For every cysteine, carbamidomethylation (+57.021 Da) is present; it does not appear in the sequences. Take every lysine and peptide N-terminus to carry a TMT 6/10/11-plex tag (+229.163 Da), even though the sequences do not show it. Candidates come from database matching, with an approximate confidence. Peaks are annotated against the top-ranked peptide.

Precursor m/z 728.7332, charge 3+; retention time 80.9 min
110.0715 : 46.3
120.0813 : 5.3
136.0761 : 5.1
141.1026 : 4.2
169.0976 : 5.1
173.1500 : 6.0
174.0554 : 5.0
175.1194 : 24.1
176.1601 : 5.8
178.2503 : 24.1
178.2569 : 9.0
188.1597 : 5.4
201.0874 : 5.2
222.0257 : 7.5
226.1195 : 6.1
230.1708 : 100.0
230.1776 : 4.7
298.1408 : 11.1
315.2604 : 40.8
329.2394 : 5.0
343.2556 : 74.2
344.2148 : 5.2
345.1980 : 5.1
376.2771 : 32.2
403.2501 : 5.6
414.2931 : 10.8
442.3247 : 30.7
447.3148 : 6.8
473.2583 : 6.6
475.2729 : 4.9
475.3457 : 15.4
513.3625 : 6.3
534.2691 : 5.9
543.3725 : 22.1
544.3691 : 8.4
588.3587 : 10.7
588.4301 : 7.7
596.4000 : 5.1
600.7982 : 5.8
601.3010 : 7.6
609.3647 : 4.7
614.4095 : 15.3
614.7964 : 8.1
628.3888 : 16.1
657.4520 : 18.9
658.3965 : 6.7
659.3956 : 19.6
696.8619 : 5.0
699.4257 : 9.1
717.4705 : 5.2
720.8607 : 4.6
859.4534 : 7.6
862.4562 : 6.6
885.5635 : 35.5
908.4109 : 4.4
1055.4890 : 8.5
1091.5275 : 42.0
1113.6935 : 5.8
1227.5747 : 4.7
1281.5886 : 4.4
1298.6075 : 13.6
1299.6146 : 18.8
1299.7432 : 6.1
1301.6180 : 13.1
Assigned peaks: 230.1708 whole tag, 343.2556 b1, 110.0715 imm. H, 1091.5275 b9, 315.2604 a1, 885.5635 y6, 376.2771 y1, 1299.6146 b11, 628.3888 b4, 475.3457 y2, 298.1408 PAE internal, 414.2931 b2, 699.4257 b5, 614.7964 b10++, 588.4301 y3, 862.4562 b6, 513.3625 b3, 717.4705 y4, 201.0874 AE internal, 169.0976 AP internal, 141.1026 AP-CO internal
Possible peptides:
  IAVDAM[+31.9898]GGDHAPAEIVK	0.90
Modified residues: dioxidation on M6
Monoisotopic mass: 2183.1662 Da
Matched intensity: 56%
Taxon: Desulfitobacterium hafniense
Measured neutral mass: 2183.178 Da

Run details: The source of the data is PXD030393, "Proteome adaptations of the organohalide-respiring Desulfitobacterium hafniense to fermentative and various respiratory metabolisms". Species of origin: Desulfitobacterium hafniense DCB-2. Sample details: strain: DCB-2; material: cells; extract: OFF-Gel peptide fraction; fraction: 02. Digestion enzyme: trypsin. MS2 spectra: HCD, acquired on Orbitrap Fusion Lumos.